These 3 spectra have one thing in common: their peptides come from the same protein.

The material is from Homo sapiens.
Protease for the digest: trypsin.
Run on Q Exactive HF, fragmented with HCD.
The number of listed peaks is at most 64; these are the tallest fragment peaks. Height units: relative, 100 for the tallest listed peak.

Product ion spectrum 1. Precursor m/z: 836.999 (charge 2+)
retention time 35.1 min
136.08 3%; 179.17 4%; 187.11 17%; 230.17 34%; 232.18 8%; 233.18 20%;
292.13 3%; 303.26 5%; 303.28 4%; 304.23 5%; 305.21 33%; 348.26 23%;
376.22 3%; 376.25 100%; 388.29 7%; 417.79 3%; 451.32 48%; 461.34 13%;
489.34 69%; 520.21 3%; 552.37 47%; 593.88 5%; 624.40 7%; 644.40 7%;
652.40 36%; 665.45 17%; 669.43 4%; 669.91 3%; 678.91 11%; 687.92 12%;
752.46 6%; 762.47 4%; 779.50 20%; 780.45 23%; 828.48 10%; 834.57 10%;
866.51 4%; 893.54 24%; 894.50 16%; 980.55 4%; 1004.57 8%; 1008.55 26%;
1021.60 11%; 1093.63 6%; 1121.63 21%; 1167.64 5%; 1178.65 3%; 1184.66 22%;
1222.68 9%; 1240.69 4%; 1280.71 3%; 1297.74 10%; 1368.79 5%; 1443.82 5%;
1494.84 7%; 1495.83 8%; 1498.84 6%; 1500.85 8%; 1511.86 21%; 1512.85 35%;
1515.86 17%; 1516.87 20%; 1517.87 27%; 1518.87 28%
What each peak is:
  136.08 Y immonium
  292.13 int(YQ)
  305.21 tag ion
  348.26 a1
  376.25 b1
  451.32 y1
  461.34 a2
  489.34 b2
  520.21 int(YQNN)
  552.37 y2
  624.40 a3
  652.40 b3
  665.45 y3
  752.46 a4
  762.47 y4-NH3
  779.50 y4
  780.45 b4
  828.48 parent-NH3++
  893.54 y5
  894.50 b5
  980.55 a6
  1004.57 y6-NH3
  1008.55 b6
  1021.60 y6
  1093.63 a7
  1121.63 b7
  1167.64 y7-NH3
  1184.66 y7
  1222.68 b8
  1280.71 y8-NH3
  1297.74 y8
Best candidate: [+304.2071]-AIYQNNLTK[+304.2071] (almost certain)

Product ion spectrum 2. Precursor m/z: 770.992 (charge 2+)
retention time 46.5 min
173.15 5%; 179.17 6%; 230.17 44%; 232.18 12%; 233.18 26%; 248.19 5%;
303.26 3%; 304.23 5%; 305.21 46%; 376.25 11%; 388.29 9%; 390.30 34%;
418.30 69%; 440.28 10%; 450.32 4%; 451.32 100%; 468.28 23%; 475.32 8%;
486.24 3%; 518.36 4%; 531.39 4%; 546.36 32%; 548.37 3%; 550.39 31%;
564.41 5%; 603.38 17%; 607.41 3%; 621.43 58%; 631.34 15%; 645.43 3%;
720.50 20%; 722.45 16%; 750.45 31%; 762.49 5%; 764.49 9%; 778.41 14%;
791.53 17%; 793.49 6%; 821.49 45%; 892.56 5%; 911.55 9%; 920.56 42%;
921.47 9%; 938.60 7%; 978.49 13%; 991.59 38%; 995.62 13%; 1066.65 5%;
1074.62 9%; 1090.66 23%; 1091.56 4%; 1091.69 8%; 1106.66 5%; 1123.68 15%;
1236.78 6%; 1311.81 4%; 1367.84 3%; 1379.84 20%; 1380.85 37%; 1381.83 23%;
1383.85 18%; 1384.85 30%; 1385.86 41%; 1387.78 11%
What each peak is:
  305.21 tag ion
  390.30 a1
  418.30 b1
  451.32 y1
  518.36 a2
  546.36 b2
  550.39 y2
  603.38 b3
  621.43 y3
  720.50 y4
  722.45 a4
  750.45 b4
  791.53 y5
  793.49 a5
  821.49 b5
  892.56 a6
  920.56 b6
  938.60 y6
  991.59 b7
  995.62 y7
  1090.66 b8
  1106.66 y8-NH3
  1123.68 y8
Best candidate: [+304.2071]-LQGFAVAVK[+304.2071] (almost certain)

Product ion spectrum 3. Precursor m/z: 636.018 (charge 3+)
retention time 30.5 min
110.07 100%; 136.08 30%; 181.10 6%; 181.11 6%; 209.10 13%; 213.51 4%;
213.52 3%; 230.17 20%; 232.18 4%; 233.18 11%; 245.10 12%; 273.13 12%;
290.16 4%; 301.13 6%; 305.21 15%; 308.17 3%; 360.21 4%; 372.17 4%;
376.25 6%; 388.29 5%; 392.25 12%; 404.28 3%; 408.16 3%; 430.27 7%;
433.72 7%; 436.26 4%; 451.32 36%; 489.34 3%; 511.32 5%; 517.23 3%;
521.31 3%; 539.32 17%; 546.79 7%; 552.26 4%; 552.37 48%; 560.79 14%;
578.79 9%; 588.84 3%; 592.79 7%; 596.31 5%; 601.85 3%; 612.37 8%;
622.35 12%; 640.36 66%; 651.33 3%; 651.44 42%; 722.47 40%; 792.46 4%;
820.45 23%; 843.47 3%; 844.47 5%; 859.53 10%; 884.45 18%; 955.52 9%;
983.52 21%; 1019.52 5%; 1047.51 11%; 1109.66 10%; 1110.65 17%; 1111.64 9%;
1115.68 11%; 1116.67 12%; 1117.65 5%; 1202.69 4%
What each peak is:
  110.07 H immonium
  136.08 Y immonium
  181.11 int(HA-CO)
  209.10 int(HA)
  245.10 int(PM[+15.9949])
  273.13 int(YH-CO)
  301.13 int(YH)
  305.21 tag ion
  308.17 int(HAV)
  372.17 int(YHA)
  392.25 b1
  408.16 int(PM[+15.9949]Y)
  430.27 y5++
  451.32 y1
  511.32 a2
  521.31 b2-H2O
  539.32 b2
  552.37 y2
  592.79 b7++
  612.37 a3
  622.35 b3-H2O
  640.36 b3
  651.44 y3
  722.47 y4
  820.45 b5-CH4SO
  859.53 y5
  884.45 b5
  983.52 b6-CH4SO
  1019.52 a6
  1047.51 b6
  1202.69 y8-CH4SO
Best candidate: [+304.2071]-SFTPM[+15.9949]YHAVTK[+304.2071] (almost certain)

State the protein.
Glutathione reductase, mitochondrial (GSR, P00390).

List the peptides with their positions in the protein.
AIYQNNLTK (156-164), SFTPMYHAVTK (446-456), LQGFAVAVK (488-496).

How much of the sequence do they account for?
Together they cover 29 out of 522 residues (6%).